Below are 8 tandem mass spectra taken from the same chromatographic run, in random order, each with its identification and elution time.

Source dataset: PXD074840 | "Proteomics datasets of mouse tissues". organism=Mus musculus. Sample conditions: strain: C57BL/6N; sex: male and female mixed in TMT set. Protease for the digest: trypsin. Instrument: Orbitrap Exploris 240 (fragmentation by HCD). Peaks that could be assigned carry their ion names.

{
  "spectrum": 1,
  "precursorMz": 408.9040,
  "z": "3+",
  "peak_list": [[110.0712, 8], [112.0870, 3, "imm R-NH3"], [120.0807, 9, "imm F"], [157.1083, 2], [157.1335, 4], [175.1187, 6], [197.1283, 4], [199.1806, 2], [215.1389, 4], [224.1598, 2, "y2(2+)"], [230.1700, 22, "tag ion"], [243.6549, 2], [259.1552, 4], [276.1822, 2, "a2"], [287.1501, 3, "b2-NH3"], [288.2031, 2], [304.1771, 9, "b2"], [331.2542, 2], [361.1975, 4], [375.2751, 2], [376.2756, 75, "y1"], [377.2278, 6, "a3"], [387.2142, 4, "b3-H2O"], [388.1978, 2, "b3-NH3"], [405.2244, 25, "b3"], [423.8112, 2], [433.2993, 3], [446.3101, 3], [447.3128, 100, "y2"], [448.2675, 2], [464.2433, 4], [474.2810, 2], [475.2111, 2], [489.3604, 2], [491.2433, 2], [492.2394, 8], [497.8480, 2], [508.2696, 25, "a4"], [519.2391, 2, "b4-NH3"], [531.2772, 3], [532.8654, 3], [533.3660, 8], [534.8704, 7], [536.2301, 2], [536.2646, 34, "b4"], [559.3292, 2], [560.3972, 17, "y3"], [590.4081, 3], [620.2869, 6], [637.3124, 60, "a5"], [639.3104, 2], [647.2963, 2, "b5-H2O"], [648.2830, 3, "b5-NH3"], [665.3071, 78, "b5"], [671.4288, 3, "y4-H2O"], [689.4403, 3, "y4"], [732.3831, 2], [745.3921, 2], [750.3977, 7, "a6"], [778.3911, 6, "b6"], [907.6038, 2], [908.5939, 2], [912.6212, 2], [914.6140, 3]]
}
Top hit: RFTMELAK[TMT6plex], probability 0.99
Recorded at 39.2 min

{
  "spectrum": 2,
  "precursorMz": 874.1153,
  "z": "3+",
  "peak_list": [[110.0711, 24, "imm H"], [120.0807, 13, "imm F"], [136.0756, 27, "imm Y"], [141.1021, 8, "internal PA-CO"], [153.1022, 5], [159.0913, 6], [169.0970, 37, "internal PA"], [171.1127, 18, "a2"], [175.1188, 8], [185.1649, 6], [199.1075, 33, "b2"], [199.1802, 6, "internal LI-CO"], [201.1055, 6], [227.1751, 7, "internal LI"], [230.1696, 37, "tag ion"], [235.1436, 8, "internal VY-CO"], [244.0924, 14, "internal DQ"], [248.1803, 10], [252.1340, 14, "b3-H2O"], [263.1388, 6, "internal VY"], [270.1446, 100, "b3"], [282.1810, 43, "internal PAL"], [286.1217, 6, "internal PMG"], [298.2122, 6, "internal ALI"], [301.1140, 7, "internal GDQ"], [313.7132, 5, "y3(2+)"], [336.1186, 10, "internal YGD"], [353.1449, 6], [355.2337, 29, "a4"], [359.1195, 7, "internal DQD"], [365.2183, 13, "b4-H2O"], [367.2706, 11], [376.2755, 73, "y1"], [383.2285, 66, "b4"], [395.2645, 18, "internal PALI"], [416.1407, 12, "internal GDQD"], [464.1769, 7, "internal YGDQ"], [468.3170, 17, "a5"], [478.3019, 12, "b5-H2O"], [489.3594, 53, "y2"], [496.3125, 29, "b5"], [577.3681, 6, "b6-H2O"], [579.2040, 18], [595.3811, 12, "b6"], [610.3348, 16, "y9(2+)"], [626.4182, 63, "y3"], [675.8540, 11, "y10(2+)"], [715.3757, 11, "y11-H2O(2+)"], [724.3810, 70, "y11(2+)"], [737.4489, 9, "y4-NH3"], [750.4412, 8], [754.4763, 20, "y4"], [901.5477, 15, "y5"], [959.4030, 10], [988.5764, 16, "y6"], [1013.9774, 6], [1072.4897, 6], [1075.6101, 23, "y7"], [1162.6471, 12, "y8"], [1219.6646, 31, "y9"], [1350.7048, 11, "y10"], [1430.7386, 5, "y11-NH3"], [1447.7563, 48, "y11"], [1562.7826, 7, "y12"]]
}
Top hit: TPALIVYGDQDPMGSSSFQHLK[TMT6plex], probability 0.99
Recorded at 55.9 min

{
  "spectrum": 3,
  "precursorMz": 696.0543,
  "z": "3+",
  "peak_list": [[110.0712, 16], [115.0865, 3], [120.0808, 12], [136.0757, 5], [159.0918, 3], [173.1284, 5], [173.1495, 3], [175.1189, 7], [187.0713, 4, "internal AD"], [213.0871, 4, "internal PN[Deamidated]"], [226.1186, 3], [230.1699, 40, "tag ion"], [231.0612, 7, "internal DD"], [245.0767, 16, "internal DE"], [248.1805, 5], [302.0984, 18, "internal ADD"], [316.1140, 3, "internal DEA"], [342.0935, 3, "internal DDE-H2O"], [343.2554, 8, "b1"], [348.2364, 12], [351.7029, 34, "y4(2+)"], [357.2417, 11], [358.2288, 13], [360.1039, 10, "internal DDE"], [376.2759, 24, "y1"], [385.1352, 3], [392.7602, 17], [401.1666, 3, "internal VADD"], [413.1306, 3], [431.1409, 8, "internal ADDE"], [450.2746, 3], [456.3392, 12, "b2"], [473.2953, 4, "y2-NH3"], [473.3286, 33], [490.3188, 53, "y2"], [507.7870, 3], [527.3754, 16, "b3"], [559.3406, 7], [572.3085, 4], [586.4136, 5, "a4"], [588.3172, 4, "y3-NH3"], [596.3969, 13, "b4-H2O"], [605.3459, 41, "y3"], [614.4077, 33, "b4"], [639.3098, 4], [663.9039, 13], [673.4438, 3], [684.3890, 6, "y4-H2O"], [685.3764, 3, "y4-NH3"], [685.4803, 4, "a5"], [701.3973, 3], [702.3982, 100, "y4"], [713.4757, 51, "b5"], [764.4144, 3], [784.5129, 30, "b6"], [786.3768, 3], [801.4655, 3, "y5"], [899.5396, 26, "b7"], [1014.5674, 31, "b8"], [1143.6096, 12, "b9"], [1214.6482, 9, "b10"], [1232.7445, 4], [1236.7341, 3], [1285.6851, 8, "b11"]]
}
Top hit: [TMT6plex]-LIASVADDEAAVPN[Deamidated]NK[TMT6plex], probability 0.99
Recorded at 52.8 min

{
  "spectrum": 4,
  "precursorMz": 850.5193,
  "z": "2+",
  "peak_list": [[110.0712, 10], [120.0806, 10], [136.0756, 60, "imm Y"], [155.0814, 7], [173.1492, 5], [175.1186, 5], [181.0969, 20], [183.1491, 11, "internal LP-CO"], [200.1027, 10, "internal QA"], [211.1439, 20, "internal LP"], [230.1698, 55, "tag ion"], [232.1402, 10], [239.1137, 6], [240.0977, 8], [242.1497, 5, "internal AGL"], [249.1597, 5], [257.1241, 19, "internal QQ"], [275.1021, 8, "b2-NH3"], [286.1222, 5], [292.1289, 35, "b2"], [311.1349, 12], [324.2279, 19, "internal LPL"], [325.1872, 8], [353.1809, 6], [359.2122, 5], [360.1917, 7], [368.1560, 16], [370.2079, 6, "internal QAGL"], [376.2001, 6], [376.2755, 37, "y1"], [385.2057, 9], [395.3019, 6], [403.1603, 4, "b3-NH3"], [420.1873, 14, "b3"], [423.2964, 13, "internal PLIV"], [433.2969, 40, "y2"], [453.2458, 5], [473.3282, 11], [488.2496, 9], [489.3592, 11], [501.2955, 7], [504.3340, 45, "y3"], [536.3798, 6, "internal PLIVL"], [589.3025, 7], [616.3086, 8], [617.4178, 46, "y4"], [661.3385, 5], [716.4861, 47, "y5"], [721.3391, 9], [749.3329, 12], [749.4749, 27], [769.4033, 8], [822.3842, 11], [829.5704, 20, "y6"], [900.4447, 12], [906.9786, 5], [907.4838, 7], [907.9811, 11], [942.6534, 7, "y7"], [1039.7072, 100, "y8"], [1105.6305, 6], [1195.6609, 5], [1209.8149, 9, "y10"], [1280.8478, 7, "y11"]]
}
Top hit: YQQAGLPLIVLAGK[TMT6plex], probability 0.99
Recorded at 67.2 min

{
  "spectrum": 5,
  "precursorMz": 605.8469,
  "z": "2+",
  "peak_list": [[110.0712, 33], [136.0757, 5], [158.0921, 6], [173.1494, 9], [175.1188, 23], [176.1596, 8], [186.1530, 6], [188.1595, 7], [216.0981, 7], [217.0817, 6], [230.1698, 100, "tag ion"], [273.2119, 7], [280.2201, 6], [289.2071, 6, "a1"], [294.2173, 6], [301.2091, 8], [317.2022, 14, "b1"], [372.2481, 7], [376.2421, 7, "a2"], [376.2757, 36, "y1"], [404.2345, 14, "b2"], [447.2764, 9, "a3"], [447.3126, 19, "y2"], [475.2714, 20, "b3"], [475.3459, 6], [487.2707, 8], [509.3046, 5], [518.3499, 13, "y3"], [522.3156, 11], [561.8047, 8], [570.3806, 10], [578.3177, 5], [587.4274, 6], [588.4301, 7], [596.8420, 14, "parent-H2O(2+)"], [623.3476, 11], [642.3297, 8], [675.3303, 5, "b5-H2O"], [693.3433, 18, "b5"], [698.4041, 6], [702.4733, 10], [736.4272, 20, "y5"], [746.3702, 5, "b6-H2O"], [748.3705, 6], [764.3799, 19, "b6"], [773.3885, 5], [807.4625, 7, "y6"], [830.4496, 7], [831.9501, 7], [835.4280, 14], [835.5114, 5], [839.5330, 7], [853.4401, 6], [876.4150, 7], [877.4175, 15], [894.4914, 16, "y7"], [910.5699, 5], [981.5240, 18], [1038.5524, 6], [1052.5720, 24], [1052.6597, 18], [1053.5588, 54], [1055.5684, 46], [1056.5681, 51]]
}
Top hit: [TMT6plex]-SSAMSAAK[TMT6plex], probability 0.99
Recorded at 25.6 min

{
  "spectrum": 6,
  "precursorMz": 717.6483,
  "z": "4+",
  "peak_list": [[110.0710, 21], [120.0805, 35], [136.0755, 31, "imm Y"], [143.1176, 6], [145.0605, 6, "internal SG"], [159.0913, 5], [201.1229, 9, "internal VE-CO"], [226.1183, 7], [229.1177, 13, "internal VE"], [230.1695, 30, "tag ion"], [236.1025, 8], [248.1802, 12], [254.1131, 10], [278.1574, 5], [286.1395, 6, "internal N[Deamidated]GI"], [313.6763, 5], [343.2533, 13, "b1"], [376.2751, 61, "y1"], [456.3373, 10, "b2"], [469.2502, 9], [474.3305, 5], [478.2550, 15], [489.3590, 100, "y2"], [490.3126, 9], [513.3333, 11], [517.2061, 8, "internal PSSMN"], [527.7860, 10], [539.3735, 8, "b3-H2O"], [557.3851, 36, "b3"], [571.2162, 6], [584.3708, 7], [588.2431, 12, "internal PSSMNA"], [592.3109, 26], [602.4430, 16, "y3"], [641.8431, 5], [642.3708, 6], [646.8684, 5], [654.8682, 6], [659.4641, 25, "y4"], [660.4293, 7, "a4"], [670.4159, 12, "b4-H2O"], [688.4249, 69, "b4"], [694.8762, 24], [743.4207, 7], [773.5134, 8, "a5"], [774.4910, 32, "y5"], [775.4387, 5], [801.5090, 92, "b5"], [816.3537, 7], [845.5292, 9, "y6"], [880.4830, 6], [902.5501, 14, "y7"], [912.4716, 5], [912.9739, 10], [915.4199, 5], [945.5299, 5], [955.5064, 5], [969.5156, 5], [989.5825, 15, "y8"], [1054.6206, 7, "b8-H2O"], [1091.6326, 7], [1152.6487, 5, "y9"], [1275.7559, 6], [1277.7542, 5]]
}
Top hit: [TMT6plex]-IITMLPSSMNAVEVYSGAN[Deamidated]GILK[TMT6plex], probability 0.99
Recorded at 79.7 min

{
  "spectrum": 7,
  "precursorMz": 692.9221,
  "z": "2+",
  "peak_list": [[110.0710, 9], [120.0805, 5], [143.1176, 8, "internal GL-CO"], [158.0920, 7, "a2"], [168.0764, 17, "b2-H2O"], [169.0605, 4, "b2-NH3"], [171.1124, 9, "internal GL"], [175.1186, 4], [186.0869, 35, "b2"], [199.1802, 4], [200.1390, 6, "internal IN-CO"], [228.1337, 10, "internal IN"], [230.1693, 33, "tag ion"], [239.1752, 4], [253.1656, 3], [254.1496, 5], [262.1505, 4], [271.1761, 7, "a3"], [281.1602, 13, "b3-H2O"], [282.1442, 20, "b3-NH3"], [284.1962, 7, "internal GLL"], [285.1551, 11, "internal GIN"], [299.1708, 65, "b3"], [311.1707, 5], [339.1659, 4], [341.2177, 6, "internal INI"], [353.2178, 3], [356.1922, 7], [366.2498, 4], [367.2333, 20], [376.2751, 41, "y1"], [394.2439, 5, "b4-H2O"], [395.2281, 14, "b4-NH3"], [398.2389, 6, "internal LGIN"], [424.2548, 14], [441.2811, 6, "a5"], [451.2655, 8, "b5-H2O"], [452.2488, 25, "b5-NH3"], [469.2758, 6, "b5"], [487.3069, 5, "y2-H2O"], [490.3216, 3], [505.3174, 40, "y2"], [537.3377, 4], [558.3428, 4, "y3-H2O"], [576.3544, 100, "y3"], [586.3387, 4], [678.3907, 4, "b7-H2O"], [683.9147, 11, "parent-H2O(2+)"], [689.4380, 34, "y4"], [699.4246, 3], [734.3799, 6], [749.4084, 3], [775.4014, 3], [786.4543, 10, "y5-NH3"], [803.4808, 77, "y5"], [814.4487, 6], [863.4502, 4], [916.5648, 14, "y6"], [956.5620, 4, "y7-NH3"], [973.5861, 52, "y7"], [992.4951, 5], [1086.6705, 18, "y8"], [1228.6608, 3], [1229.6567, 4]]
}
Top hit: QGLLGINIAEK[TMT6plex], probability 0.99
Recorded at 56.5 min

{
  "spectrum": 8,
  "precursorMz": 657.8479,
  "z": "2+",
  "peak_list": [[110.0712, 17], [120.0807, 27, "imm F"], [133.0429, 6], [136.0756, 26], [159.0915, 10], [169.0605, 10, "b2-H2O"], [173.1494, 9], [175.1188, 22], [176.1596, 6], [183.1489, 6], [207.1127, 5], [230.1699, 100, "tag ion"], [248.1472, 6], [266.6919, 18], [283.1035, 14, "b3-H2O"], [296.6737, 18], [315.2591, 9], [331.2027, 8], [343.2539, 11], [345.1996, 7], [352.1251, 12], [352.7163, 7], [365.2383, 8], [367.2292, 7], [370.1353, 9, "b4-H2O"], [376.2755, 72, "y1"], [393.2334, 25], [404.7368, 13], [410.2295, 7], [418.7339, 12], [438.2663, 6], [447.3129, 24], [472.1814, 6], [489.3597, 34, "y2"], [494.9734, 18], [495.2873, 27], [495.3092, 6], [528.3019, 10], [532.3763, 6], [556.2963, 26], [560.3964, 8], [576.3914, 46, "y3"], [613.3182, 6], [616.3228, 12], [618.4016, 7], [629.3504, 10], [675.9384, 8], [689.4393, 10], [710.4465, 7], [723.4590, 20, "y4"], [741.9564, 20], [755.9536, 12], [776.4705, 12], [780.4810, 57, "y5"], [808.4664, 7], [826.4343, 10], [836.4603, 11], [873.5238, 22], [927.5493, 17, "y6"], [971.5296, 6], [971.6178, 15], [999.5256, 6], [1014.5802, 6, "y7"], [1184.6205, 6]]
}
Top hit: EGNSFGFSLK[TMT6plex], probability 0.99
Recorded at 51.3 min